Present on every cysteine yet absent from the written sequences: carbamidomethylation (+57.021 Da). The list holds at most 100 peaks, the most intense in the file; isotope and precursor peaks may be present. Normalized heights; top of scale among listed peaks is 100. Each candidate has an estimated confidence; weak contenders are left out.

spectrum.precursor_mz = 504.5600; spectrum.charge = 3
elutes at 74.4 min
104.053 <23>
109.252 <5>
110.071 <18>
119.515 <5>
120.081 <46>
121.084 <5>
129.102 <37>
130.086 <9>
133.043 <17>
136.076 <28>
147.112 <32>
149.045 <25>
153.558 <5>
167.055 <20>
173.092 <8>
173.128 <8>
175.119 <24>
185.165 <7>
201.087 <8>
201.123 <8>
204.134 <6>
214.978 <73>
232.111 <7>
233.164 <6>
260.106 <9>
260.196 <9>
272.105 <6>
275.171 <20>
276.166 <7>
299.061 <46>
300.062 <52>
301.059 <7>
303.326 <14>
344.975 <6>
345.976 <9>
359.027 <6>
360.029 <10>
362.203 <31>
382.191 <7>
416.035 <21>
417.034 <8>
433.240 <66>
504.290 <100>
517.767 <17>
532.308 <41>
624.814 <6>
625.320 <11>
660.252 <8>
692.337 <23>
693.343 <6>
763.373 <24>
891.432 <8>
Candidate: ASMAEMGAACVASAGK
Reliability: confident, 99%
Modified residues: only the fixed ones
Formula: C59H102N18O22S3
Precursor error: +0.2 ppm
Cleavages seen: 9 of 15
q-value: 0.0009
Residues the ladder does not order: A1-M6, G7-A8
Fragment annotation:
| m/z | ion |
|---|---|
| 147.112 | y1 |
| 204.134 | y2 |
| 275.171 | y3 |
| 362.203 | y4 |
| 433.240 | y5 |
| 532.308 | y6 |
| 692.337 | y7 |
| 763.373 | y8 |
| 382.191 | y8^2+ |
| 891.432 | y10 |
| 129.102 | y1-H2O |
| 130.086 | y1-NH3 |
| 173.092 | y4-NH3^2+ |
| 272.105 | b3-H2O |
| 660.252 | b7-H2O |
| 260.106 | internal MGA |
| 104.053 | immonium M |
| 133.043 | immonium C(cam) |
| 693.343 | y7 13C |

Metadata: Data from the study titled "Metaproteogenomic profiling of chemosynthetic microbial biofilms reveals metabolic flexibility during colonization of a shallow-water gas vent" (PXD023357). Sample details: organism: microbial mat metagenome (Epsilon- and Gammaproteobacteria); material: filamentous microbial biofilm; setting: shallow-water marine gas vent, about 3 m depth; extract: total protein, Laemmli buffer and urea, in-gel trypsin digest; method: label-free nanoLC-MS/MS, C18, Q Exactive HF, data-dependent acquisition. Digestion of the proteins employed trypsin.